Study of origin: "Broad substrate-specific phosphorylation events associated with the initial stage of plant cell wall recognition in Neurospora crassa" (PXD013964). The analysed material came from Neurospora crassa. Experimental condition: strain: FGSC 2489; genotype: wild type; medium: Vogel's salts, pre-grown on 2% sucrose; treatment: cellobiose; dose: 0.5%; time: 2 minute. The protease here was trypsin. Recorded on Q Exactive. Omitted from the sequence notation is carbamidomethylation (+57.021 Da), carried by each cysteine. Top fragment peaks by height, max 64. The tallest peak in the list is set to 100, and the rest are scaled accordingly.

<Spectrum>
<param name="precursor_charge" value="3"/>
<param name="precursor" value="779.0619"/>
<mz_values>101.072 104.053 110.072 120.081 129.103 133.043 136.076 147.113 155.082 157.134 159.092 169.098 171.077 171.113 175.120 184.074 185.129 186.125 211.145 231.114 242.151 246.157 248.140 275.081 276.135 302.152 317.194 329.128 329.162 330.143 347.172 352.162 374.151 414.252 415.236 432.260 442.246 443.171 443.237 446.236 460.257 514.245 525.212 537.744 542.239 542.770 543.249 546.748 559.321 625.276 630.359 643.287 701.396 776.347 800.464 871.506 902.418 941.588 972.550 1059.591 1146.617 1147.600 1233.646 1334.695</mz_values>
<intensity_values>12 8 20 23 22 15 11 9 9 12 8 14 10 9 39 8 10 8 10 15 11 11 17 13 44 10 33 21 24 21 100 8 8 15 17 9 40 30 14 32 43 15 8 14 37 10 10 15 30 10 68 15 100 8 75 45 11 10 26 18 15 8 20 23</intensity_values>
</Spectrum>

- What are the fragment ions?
  y1 +R = 175.120, y2 +A = 246.157, y3 +A = 317.194, y4 +E = 446.236, y5 +L = 559.321, y6 +A = 630.359, y7 +A = 701.396, y8 +V = 800.464, y9 +A = 871.506, y10 +T = 972.550, y11 +S = 1059.591, y12 +S = 1146.617, y13 +S = 1233.646, y14 +T = 1334.695, b2 +QF = 276.135, b3 +A = 347.172, b4 +I = 460.257, b8 = 902.418, b3-H2O = 329.162, b3-NH3 = 330.143, b4-H2O = 442.246, a1 = 101.072, a2 = 248.140, a4 = 432.260, internal-AI-CO = 157.134, internal-PA = 169.098, internal-AV = 171.113, internal-AI = 185.129, internal-IP = 211.145, internal-AVA = 242.151, internal-CN = 275.081, internal-PAC = 329.128, internal-CNV = 374.151, internal-PACN = 443.171, internal-PACNV = 542.239, internal-PACNVT = 643.287, imm F = 120.081, imm C(cam) = 133.043

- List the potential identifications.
  QFAIPACNVTSSSTAVAALEAAR
Assignment confidence: 99%